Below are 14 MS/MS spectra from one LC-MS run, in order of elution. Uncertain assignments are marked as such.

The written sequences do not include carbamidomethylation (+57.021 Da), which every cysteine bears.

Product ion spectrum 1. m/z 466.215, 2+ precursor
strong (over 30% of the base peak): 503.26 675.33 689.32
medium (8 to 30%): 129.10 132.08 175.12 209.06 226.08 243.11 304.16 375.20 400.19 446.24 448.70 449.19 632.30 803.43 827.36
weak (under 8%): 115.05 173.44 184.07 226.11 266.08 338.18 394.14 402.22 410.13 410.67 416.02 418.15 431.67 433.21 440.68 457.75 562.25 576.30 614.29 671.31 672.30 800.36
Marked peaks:
- y7, 689.32
- y5, 503.26
- b2, 243.11
- b2-NH3, 226.08
- y6, 632.30
- y1, 175.12
- y3, 375.20
- y2, 304.16
- y8-H2O²⁺, 400.19
- y4, 446.24
- y7-H2O, 671.31
- y6-H2O, 614.29
- y7-NH3, 672.30
Interpretation: NQGEGAAER
Probability: 0.99
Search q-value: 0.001
Precursor neutral mass: 930.415 Da
Residues whose order the peaks leave open: N1-Q2

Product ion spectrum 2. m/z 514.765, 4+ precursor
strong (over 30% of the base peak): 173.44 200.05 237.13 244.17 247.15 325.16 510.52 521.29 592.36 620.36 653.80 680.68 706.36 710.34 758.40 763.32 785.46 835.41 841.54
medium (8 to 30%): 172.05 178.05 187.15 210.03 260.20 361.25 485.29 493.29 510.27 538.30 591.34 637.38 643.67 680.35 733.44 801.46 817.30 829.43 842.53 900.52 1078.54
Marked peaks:
- b5-NH3, 521.29
- y10²⁺, 653.80
- b6-NH3, 620.36
- y11²⁺, 710.34
- y7, 835.41
- p-NH3⁴⁺, 510.52
- b3-NH3, 325.16
- y6, 706.36
- p-H2O⁴⁺, 510.27
- b7-NH3, 733.44
- y5, 591.34
- y3, 361.25
- y2, 260.20
- b6, 637.38
Interpretation: QGRPVVICDK(cr)EDTETIK
Probability: 0.35
Precursor neutral mass: 2055.031 Da

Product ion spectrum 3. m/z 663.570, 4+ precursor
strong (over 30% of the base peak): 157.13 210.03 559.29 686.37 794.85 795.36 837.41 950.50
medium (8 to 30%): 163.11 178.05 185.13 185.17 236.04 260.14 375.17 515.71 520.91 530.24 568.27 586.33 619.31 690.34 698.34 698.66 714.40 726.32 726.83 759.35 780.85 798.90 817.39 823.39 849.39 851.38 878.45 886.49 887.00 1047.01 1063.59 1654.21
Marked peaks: no assignments
Interpretation: unidentified
Precursor neutral mass: 2650.251 Da

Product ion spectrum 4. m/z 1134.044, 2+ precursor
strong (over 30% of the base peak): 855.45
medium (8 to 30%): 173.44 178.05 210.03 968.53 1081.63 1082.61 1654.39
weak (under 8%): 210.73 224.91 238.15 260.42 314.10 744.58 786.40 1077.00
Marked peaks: no assignments
Interpretation: unassigned
Precursor neutral mass: 2266.073 Da

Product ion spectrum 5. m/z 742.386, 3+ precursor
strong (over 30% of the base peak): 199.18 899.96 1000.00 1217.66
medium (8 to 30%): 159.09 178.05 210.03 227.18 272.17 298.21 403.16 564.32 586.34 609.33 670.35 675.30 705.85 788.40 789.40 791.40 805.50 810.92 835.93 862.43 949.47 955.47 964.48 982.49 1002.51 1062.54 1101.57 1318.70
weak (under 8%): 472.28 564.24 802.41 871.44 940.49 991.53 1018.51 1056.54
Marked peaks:
- y10, 1217.66
- y19²⁺, 1000.00
- a2, 199.18
- y17²⁺, 899.96
- b2, 227.18
- y18²⁺, 964.48
- y15²⁺, 835.93
- y6, 805.50
- b9-H2O, 788.40
- y10²⁺, 609.33
- y18-H2O²⁺, 955.47
- y11, 1318.70
- y16-H2O²⁺, 862.43
- y4, 564.32
- b3, 298.21
- y16²⁺, 871.44
- y20²⁺, 1056.54
Interpretation: IIAEGAN(-nh3)GPTTPEADKIFLER
Probability: 0.70
Precursor neutral mass: 2224.136 Da

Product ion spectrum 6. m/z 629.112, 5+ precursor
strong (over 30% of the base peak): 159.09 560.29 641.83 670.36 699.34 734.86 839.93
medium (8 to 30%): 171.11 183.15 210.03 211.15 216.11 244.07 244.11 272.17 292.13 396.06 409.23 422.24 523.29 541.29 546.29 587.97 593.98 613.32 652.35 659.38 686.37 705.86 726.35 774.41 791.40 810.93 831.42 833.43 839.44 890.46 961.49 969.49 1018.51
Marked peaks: no assignments
Interpretation: no confident match
Precursor neutral mass: 3140.524 Da

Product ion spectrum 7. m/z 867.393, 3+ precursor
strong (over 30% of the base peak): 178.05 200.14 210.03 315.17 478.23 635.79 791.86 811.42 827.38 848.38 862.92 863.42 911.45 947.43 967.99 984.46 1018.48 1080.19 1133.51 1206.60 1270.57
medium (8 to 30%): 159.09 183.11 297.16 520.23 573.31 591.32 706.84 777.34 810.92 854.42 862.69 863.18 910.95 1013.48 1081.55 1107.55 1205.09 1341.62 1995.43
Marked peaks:
- y7, 848.38
- y9, 1018.48
- y10, 1133.51
- y8, 947.43
- y16²⁺ isotope, 863.42
- b13²⁺, 791.86
- b14²⁺, 827.38
- y11²⁺, 635.79
- y18²⁺, 984.46
- y16²⁺, 862.92
- y11, 1270.57
- y6, 777.34
- y4, 520.23
- y12, 1341.62
Interpretation: CFEK(cr)NEAIQAAHDAVAQEGQCR
Probability: 0.35
Precursor neutral mass: 2599.157 Da

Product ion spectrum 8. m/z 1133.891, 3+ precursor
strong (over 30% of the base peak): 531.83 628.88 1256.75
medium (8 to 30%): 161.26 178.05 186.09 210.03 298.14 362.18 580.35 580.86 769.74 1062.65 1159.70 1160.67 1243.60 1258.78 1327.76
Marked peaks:
- y10²⁺, 628.88
- y10, 1256.75
- y11, 1327.76
Interpretation: TYSLDEFCEEQLQQATQALKQLEDIRNK as its M+1 isotope
Probability: 0.60
Other candidates: NAETPEATTQQETDTDLPEAPPPPLEPAVIAR as its M+1 isotope [0.15]
Precursor neutral mass: 3398.651 Da (M+1 peak)

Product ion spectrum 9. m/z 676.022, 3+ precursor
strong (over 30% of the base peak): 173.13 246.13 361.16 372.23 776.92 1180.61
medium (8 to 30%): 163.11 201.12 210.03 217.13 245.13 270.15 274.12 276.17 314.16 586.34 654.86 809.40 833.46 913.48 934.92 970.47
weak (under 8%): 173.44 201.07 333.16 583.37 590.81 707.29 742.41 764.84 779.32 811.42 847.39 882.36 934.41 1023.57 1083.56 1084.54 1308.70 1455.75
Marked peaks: no assignments
Interpretation: no confident match
Precursor neutral mass: 2025.044 Da

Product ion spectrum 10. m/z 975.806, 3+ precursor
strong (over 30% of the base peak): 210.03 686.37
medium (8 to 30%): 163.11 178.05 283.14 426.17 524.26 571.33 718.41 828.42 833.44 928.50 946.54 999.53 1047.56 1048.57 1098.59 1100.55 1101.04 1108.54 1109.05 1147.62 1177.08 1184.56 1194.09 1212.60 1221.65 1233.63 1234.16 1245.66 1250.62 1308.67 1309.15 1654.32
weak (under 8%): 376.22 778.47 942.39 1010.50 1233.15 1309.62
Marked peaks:
- y13-H2O²⁺, 686.37
- y20²⁺, 1109.05
- b3, 426.17
- y22²⁺, 1194.09
- y10, 1047.56
- a2, 283.14
- y8, 833.44
- y20-NH3²⁺, 1100.55
- y9, 946.54
- y7, 718.41
- y23²⁺, 1250.62
- y9-H2O, 928.50
- y3, 376.22
Interpretation: YFDLGLPN(deam)RDQTDDQVTIDSALATQK
Probability: 0.35
Other candidates: YFDLGLPNRDQTDDQ(deam)VTIDSALATQK [0.10]; YFDLGLPNRDQ(deam)TDDQVTIDSALATQK [0.10]
Precursor neutral mass: 2924.396 Da

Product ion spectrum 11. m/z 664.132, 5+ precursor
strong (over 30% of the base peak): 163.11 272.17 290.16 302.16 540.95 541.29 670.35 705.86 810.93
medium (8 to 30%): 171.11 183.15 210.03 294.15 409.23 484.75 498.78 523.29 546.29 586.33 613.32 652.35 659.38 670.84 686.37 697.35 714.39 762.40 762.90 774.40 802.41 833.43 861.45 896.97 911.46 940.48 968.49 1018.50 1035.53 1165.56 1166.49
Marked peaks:
- b9²⁺, 541.29
- y7, 833.43
- b8, 968.49
- b4, 546.29
- b8²⁺, 484.75
Interpretation: RFLEDHGLLVTWM(ox)NFVSFFQGMN(deam)LNKR
Probability: 0.20
Other candidates: RFLEDHGLLVTWM(ox)NFVSFFQGMNLN(deam)KR [0.10]
Precursor neutral mass: 3315.624 Da

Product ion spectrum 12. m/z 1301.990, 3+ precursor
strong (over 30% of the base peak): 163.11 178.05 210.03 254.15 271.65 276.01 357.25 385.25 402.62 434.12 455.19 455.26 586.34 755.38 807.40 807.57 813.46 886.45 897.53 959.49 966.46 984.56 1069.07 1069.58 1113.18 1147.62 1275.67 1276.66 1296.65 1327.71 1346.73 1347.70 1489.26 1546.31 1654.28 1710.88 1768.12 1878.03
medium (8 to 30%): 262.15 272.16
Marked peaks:
- b3-H2O, 254.15
- b4, 385.25
- y8, 897.53
- y20²⁺ isotope, 1069.58
- y10, 1147.62
- y11, 1275.67
- y28²⁺, 1489.26
- y9, 984.56
- y20²⁺, 1069.07
- b8, 813.46
- y12, 1346.73
- a4, 357.25
- b3, 272.16
Interpretation: ASLLVSNQNGN(deam)MYTSSVYGSLASVLAQYSPQQLAGKR
Probability: 0.40
Other candidates: ASLLVSNQN(deam)GNMYTSSVYGSLASVLAQYSPQQLAGKR [0.20]; ASLLVSNQNGNMYTSSVYGSLASVLAQ(deam)YSPQQLAGKR [0.15]
Precursor neutral mass: 3902.948 Da

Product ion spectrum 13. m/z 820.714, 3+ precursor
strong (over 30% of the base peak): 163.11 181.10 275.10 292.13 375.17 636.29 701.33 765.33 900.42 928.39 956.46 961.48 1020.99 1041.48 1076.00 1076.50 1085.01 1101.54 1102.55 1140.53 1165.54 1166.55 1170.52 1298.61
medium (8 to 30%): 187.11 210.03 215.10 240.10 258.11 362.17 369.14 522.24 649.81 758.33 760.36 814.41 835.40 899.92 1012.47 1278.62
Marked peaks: no assignments
Interpretation: unknown
Precursor neutral mass: 2459.120 Da

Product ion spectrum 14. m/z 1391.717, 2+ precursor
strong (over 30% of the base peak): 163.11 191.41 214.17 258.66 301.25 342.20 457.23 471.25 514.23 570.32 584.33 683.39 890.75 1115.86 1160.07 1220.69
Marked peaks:
- b4, 471.25
- b5, 584.33
- internal-DELV, 457.23
- b6, 683.39
- b3, 342.20
Interpretation: ILDELVLPFQELQIDDNEYAYLK as its M+1 isotope
Probability: 0.60
Precursor neutral mass: 2781.419 Da (M+1 peak)

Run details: Sample source (organism): Homo sapiens. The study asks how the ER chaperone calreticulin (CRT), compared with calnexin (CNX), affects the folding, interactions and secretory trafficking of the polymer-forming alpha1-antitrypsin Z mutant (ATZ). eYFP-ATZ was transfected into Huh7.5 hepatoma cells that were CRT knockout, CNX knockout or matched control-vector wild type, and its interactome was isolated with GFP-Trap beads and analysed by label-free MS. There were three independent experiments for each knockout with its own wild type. Recorded for this sample: strain: Huh7.5; material: hepatoma cells; treatment: transfected with eYFP-ATZ; extract: GFP-Trap pull-down of eYFP-ATZ. Enzyme: trypsin. Precursors were fragmented using HCD.